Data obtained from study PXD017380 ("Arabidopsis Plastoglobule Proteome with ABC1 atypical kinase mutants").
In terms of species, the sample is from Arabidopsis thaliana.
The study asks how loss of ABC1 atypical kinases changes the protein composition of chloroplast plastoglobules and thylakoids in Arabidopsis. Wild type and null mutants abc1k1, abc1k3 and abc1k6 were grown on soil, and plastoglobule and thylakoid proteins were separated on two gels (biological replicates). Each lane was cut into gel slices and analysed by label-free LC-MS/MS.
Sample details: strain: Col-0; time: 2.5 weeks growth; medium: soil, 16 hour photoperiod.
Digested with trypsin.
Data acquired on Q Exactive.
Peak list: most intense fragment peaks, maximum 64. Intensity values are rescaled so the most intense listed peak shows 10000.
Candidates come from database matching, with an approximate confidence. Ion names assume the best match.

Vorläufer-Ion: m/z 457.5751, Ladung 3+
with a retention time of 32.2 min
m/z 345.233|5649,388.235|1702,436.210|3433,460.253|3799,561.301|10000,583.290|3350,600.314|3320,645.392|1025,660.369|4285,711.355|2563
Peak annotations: 460.253 -> y4, 561.301 -> y5 +T, 660.369 -> y6 +V, 583.290 -> b5, 711.355 -> b6 +Q
Best candidate: KSGYFQVTDLGR
P(correct): 90%
Precursor error: +3.2 ppm
Share of listed intensity explained: 61%
Bonds covered: 4 of 11
Measured neutral mass: 1369.703 Da